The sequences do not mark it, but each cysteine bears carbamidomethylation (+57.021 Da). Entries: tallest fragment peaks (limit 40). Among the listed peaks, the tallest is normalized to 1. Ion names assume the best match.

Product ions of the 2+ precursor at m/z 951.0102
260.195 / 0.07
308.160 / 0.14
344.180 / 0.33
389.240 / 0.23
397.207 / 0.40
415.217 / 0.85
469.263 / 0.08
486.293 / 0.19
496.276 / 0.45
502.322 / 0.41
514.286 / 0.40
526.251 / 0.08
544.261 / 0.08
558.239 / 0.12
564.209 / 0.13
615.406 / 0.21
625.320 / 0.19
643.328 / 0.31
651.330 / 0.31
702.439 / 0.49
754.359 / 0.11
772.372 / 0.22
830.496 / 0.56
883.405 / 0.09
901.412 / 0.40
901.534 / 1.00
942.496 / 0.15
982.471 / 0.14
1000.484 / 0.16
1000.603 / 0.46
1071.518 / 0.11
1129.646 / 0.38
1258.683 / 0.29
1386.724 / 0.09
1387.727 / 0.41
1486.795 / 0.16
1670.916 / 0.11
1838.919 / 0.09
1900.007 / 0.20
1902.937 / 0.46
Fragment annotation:
ion	m/z
y(2)	260.195
y(3)	389.240
y(4)	502.322
y(5)	615.406
y(6)	702.439
y(7)	830.496
y(8)	901.534
y(9)	1000.603
y(10)	1129.646
y(11)	1258.683
y(12)	1387.727
y(13)	1486.795
y(15)	1670.916
b(3)	344.180
b(4)	415.217
b(5)	514.286
b(6)	643.328
b(7)	772.372
b(8)	901.412
b(9)	1000.484
b(10)	1071.518
b(4)-H2O	397.207
b(5)-H2O	496.276
b(6)-H2O	625.320
b(7)-H2O	754.359
b(8)-H2O	883.405
b(9)-H2O	982.471
a(5)	486.293
p-NH3++	942.496
Likeliest peptide: ETLAVEEEVAQSLLELK - high
Mods: none
Precursor mass error: +0.9 ppm
Share of listed intensity explained: 84%
Cleavages seen: 14 of 16
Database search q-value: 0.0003
Protein match: Kinetochore protein Spc24 (Spc24, Q9D083)
Residues: 54-70
Protein's organism: Mus musculus
Observed mass: 1900.006 Da
Residues the ladder does not order: E1-T2, L16-K17

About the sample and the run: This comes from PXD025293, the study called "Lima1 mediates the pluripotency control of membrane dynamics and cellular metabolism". Sample source (organism): Mus musculus. Conditions of this sample: treatment: proximity-dependent biotinylation of Lima1 interactors; extract: anti-biotin antibody enrichment of biotinylated peptides. Digested with trypsin. Mass spectrometer used: timsTOF Pro. Fragment m/z values are singly charged equivalents where a charge could be assigned, and as recorded otherwise.